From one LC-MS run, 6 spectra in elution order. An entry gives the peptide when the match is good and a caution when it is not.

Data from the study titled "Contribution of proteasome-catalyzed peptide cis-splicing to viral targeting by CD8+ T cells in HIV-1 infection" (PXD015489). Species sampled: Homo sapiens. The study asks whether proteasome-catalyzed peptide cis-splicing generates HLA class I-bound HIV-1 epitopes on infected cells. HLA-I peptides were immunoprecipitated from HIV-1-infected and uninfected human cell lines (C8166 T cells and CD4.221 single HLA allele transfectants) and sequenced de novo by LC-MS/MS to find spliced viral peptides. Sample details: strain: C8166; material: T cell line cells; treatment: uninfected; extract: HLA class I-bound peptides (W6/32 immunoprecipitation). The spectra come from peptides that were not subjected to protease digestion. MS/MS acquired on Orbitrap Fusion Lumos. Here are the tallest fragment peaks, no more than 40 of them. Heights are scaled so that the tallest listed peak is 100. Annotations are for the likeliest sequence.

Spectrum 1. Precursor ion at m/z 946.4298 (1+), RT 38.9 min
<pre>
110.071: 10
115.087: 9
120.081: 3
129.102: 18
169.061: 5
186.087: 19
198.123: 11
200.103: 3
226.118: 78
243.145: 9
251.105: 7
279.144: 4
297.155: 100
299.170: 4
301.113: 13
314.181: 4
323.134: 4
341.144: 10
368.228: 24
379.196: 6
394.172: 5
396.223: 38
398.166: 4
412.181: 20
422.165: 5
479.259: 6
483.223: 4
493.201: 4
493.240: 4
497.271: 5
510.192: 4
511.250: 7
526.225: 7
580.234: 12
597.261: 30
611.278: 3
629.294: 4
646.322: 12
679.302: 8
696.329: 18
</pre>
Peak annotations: 186.087 = b2; 251.105 = y2; 297.155 = internal PQA; 299.170 = internal QAV; 301.113 = b3; 341.144 = internal DPQ; 396.223 = internal PQAV; 398.166 = b4; 412.181 = internal ADPQ; 497.271 = internal PQAVT; 526.225 = b5; 580.234 = b6-NH3; 597.261 = b6; 629.294 = y6-NH3; 646.322 = y6; 679.302 = b7-NH3; 696.329 = b7
Best hit: NADPQAVTM
Probability correct: 0.99
Next best: none close
PTMs: none
Monoisotopic mass: 945.4226 Da
Precursor error: -0.1 ppm
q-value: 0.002
Precursor neutral mass: 945.423 Da
Residues the ladder does not order: N1-A2, T8-M9

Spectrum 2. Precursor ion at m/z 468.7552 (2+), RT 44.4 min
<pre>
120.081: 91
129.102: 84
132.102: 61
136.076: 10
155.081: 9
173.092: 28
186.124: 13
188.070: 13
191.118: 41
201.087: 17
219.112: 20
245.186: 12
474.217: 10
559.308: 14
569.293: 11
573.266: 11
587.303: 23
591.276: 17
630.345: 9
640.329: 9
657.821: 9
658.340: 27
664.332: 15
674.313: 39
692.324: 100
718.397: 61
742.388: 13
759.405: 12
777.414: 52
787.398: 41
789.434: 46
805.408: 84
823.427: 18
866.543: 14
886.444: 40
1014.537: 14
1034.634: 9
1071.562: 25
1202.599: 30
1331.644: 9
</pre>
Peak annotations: 120.081 = imm. F; 132.102 = y1; 191.118 = a2; 219.112 = b2; 245.186 = y2; 474.217 = internal DKET; 573.266 = b5-H2O; 591.276 = b5; 664.332 = a6; 674.313 = b6-H2O; 692.324 = b6; 718.397 = y6; 777.414 = a7; 787.398 = b7-H2O; 789.434 = y7; 805.408 = b7
Best hit: FADKETLI
Probability correct: 0.95
Next best: none close
PTMs: none
Monoisotopic mass: 935.4964 Da
Precursor error: -0.6 ppm
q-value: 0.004
Precursor neutral mass: 935.496 Da
Residues the ladder does not order: D3-E5

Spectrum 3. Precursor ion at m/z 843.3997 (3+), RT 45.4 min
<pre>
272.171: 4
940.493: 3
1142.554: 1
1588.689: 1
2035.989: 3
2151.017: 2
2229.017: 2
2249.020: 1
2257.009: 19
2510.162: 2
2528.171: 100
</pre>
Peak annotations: 272.171 = y2; 940.493 = y9; 1142.554 = y11; 1588.689 = b13; 2035.989 = y18; 2151.017 = y19; 2229.017 = a20; 2249.020 = y20-NH3; 2257.009 = b20; 2528.171 = p
Best hit: YVDDTQFVRFDSDAASPRGEPR
Probability correct: 0.60
Next best: none close
Precursor neutral mass: 2527.177 Da

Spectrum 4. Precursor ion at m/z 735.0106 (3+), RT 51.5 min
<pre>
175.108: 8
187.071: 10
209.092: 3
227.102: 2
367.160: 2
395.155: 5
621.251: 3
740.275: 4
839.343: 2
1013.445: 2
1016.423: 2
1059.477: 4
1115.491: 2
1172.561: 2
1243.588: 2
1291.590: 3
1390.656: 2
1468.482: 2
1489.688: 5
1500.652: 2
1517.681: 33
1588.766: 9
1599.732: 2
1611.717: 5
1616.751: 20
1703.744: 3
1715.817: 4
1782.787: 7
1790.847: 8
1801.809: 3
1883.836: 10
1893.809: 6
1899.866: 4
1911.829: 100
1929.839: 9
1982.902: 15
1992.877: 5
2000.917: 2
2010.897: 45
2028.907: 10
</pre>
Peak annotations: 175.108 = y2; 187.071 = internal GE; 209.092 = b2-H2O; 227.102 = b2; 395.155 = b4-H2O; 621.251 = b6-H2O; 1013.445 = y10; 1059.477 = b9-H2O; 1172.561 = b10-H2O; 1611.717 = b14-H2O; 1782.787 = b16-H2O; 1790.847 = y16; 1911.829 = b17-H2O; 1929.839 = b17; 2000.917 = a18; 2010.897 = b18-H2O; 2028.907 = b18
Best hit: EPGEPEFKYIGNMHGNEVVG
Probability correct: 0.90
Next best: none close
PTMs: none
Monoisotopic mass: 2202.0052 Da
Precursor error: +2.2 ppm
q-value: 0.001
Precursor neutral mass: 2202.010 Da
Residues the ladder does not order: E1-P2, G3-E4, P5-I10, G11-E17, V19-G20

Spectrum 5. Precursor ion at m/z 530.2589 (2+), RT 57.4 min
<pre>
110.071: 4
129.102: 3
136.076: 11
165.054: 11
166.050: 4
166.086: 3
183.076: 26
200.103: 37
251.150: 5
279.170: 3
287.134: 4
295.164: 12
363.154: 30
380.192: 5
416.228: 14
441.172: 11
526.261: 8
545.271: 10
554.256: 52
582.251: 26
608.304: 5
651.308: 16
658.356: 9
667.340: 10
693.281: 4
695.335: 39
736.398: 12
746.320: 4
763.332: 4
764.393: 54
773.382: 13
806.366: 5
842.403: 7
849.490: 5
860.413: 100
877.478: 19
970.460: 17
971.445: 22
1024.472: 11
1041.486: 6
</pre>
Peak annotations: 110.071 = imm. H; 166.086 = y1; 183.076 = b2-NH3; 200.103 = b2; 251.150 = internal HL; 279.170 = y2; 287.134 = b3; 380.192 = internal IEH; 416.228 = y3; 545.271 = y4; 658.356 = y5; 763.332 = b7-H2O; 773.382 = y6; 842.403 = y7-H2O; 860.413 = y7; 970.460 = y8-H2O; 971.445 = y8-NH3
Best hit: AQSDIEHLF
Probability correct: 0.99
Next best: none close
PTMs: none
Monoisotopic mass: 1058.5033 Da
Precursor error: -0.0 ppm
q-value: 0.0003
Precursor neutral mass: 1058.503 Da
Residues the ladder does not order: A1-Q2

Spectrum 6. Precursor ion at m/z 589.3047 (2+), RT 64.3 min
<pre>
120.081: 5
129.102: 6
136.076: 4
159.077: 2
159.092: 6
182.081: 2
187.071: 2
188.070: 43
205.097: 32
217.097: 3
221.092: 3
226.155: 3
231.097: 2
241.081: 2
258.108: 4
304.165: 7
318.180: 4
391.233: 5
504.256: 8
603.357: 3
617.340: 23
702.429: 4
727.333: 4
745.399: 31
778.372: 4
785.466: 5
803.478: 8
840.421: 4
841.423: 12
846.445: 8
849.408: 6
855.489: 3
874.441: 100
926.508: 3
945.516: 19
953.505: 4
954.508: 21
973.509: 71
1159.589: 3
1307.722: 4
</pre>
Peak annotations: 120.081 = imm. F; 159.092 = imm. W; 205.097 = y1; 258.108 = internal QE; 304.165 = y2; 504.256 = b4; 617.340 = b5; 745.399 = b6; 846.445 = a7; 874.441 = b7; 945.516 = a8; 973.509 = b8
Best hit: REAFLQEVW
Probability correct: 0.95
Next best: none close
PTMs: none
Monoisotopic mass: 1176.5928 Da
Precursor error: +1.8 ppm
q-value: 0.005
Precursor neutral mass: 1176.595 Da
Residues the ladder does not order: R1-F4